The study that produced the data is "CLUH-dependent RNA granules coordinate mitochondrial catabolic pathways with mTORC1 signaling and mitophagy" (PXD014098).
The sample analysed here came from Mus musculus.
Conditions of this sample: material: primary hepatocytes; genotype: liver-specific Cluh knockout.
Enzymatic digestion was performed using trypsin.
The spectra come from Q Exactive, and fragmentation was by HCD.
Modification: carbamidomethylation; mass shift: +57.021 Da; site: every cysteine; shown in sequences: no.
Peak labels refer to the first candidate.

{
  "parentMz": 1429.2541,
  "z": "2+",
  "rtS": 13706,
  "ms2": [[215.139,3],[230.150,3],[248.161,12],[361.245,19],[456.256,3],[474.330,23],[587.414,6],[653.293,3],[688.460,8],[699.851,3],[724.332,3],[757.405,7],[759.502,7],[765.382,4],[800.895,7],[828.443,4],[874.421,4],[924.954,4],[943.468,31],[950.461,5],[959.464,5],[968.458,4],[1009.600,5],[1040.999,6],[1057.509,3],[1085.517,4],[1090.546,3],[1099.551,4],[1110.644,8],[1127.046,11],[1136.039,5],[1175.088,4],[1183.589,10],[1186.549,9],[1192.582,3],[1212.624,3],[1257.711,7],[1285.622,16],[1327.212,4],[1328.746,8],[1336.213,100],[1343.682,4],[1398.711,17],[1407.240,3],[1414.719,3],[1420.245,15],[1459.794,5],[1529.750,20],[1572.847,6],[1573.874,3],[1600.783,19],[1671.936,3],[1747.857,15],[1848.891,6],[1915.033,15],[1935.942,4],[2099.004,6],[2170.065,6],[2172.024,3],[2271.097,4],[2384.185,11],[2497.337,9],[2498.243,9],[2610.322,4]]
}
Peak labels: 1336.21 = y23 2+; 943.47 = b8; 474.33 = y4; 1529.75 = b13; 361.25 = y3; 1600.78 = b14; 1398.71 = b12; 1285.62 = b11; 1420.25 = precursor-H2O 2+; 1747.86 = b15; 1915.03 = y17; 248.16 = y2; 1127.05 = b20-H2O 2+; 2384.19 = b21; 1183.59 = b21-H2O 2+; 1186.55 = b10; 1328.75 = y12; 688.46 = y6; 1110.64 = y10; 1257.71 = y11; 759.50 = y7; 800.90 = b14 2+; 1848.89 = b16; 2170.07 = b19; 1572.85 = y14; 587.41 = y5; 1041.00 = b18-H2O 2+; 2099.00 = b18; 1459.79 = y13; 959.46 = b17-H2O 2+; 1009.60 = y9; 1136.04 = b20 2+; 1935.94 = b17; 1327.21 = y23-H2O 2+; 828.44 = b7; 765.38 = b13 2+; 968.46 = b17 2+; 924.95 = b16 2+; 2271.10 = b20; 1085.52 = b19 2+; 874.42 = b15 2+; 2610.32 = b23; 456.26 = b4; 1192.58 = b21 2+; 699.85 = b12 2+; 1057.51 = b9; 1671.94 = y15; 215.14 = internal-TI; 230.15 = y2-H2O
Possible identities:
1) ADLRQLMDNEVLMAFTSYATIILTK, probability 99%
Mods: none
Molecular formula: C127H209N31O39S2
Mass error: +6.0 ppm
Intensity explained: 88%
Backbone bonds with an ion: 19 of 24
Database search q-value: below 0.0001
Protein: Microsomal glutathione S-transferase 1 (Mgst1, Q91VS7)
Residues: 2-26
Precursor neutral mass: 2856.494 Da
Order taken from the database: A1-D2, L3-R4, Q5-M7, T24-K25